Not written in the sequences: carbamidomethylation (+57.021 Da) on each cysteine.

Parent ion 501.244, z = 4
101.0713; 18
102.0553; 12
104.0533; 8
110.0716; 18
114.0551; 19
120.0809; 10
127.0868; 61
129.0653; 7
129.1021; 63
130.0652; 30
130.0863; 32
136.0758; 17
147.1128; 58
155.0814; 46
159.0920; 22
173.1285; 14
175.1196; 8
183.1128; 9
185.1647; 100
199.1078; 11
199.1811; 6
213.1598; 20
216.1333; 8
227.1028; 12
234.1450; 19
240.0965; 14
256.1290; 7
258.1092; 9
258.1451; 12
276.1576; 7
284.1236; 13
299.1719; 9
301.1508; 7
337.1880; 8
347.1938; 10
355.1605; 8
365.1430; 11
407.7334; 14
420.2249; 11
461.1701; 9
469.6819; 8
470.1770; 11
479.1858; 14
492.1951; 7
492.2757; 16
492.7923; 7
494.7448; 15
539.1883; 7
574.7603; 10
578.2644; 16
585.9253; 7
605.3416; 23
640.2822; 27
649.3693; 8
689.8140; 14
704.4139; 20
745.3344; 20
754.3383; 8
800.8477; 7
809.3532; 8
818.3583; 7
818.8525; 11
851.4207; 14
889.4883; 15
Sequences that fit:
1. LVGPEQVMCHSDKTWSK [99%]
Modifications: only the fixed ones | Formula: C86H136N24O27S2 | Intensity explained: 66% | Cleavages seen: 12 of 16 | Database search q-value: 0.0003 | Source protein: Complement factor H-like (LOC106598656, A0ABM3EHC4) | Taxon: Salmo salar | Order not fixed by the main ion series: L1-V2, E5-Q6, S11-D12, K13-T14
Peak assignments:
101.0713; 18 imm. Q
102.0553; 12 imm. E
104.0533; 8 imm. M
110.0716; 18 imm. H
114.0551; 19 unknown
120.0809; 10 unknown
127.0868; 61 int(GP-CO)
129.0653; 7 unknown
129.1021; 63 y1-H2O
130.0652; 30 unknown
130.0863; 32 y1-NH3
136.0758; 17 unknown
147.1128; 58 y1
155.0814; 46 int(GP)
159.0920; 22 imm. W
173.1285; 14 unknown
175.1196; 8 unknown
183.1128; 9 unknown
185.1647; 100 a2
199.1078; 11 int(PE-CO)
199.1811; 6 unknown
213.1598; 20 b2
216.1333; 8 y2-H2O
227.1028; 12 int(PE)
234.1450; 19 y2
240.0965; 14 int(EQ-H2O)
256.1290; 7 unknown
258.1092; 9 int(EQ)
258.1451; 12 unknown
276.1576; 7 unknown
284.1236; 13 int(GPE)
299.1719; 9 unknown
301.1508; 7 unknown
337.1880; 8 unknown
347.1938; 10 unknown
355.1605; 8 int(PEQ)
365.1430; 11 unknown
407.7334; 14 unknown
420.2249; 11 y3
461.1701; 9 unknown
469.6819; 8 unknown
470.1770; 11 unknown
479.1858; 14 unknown
492.1951; 7 unknown
492.2757; 16 unknown
492.7923; 7 unknown
494.7448; 15 y8++
539.1883; 7 unknown
574.7603; 10 y9++
578.2644; 16 y14+++
585.9253; 7 unknown
605.3416; 23 unknown
640.2822; 27 y10++
649.3693; 8 y5
689.8140; 14 y11++
704.4139; 20 unknown
745.3344; 20 y12-NH3++
754.3383; 8 unknown
800.8477; 7 unknown
809.3532; 8 y13-H2O++
818.3583; 7 y13++
818.8525; 11 y13++ isotope
851.4207; 14 y7
889.4883; 15 unknown

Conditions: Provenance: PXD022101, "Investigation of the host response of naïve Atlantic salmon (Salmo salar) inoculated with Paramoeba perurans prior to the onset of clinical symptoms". The sample analysed here came from Salmo salar. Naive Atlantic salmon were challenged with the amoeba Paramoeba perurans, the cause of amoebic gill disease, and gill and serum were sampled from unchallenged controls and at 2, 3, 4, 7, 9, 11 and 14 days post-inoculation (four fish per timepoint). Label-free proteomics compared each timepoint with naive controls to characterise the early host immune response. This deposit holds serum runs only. Proteolysis was carried out with trypsin. Mass spectrometer Q Exactive, fragmentation HCD.